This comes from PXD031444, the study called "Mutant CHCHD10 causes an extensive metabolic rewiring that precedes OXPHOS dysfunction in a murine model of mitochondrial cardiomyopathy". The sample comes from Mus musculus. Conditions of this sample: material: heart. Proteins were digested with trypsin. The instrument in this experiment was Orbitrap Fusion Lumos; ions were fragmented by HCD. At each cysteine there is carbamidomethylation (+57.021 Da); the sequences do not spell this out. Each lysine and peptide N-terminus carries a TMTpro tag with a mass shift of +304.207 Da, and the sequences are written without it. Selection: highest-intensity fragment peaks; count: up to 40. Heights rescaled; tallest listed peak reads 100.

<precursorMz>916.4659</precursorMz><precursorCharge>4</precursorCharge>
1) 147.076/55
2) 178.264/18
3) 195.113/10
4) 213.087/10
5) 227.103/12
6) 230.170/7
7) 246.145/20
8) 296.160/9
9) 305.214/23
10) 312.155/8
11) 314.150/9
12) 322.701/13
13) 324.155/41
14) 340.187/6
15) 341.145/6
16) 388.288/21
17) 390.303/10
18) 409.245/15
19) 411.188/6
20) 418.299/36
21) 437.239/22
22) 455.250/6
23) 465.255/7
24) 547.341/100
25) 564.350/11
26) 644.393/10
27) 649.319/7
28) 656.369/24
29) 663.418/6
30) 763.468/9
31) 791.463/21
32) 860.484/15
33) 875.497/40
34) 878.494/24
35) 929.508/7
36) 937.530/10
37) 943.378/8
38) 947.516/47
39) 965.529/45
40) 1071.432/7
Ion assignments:
147.08,y1
246.15,y2
418.30,b1
547.34,b2
644.39,b3
791.46,b4
878.49,b5
965.53,b6
860.48,b5-H2O
947.52,b6-H2O
390.30,a1
763.47,a4
937.53,a6
195.11,int PP
213.09,int PD
227.10,int EP
312.16,int PDV
324.16,int PPE
340.19,int PEL
341.15,int PQD
411.19,int SPPE
437.24,int PPEL
564.35,int MK
649.32,int PPELPD
663.42,int VMK
875.50,int PDVMK
305.21,whole tag
Candidates:
- IEPFSSPPELPDVMKPQDSGGSANEQAVQ - 90%
Error: -2.3 ppm; Matched intensity: 80%; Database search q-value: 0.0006; Source protein: Elongin-B (Elob, P62869); Position in protein: 90-118; Order taken from the database: P7-A27